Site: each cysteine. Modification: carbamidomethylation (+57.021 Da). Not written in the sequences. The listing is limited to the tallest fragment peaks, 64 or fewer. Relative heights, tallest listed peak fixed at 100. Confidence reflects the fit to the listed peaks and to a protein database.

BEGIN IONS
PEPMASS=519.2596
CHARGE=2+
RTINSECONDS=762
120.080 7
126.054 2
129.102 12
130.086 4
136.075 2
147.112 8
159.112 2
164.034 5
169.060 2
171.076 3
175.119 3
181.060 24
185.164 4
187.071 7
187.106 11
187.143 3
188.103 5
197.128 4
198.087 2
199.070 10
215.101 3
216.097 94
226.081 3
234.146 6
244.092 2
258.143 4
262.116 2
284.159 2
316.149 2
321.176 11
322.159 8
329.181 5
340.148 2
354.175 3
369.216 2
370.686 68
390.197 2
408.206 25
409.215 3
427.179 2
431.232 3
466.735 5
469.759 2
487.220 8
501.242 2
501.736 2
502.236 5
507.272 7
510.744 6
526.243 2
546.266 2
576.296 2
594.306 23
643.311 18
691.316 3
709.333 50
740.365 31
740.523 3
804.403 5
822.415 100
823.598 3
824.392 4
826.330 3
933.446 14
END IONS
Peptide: SQLDSVSSSK
Confidence: near certain, 99%
From protein: VPS37 C-terminal domain-containing protein (vps-37, O44158) | Position in protein: 104-113 | Order taken from the database: S1-Q2
Fragment ions:
  822.42 y8
  216.10 b2
  709.33 y7
  408.21 y4
  594.31 y6
  933.45 y9-NH3
  129.10 y1-H2O
  321.18 y3
  187.11 int SV
  199.07 b2-NH3
  147.11 y1
  507.27 y5
  234.15 y2
  510.74 precursor-NH3(2+)
  466.74 y9-H2O(2+)
  188.10 a2
  804.40 y8-H2O
  329.18 b3
  130.09 y1-NH3
  691.32 y7-H2O
  390.20 y4-H2O
  316.15 int LDS
  427.18 b4-NH3
  159.11 int SV-CO
  198.09 b2-H2O
  576.30 y6-H2O

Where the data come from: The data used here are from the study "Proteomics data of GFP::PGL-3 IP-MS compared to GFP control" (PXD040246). Taxonomy: Caenorhabditis elegans. Sample details: material: embryos; treatment: heat stress (26 °C); extract: GFP-Trap immunoprecipitation. The sample was digested using trypsin. Mass spectrometer Orbitrap Exploris 480, fragmentation HCD.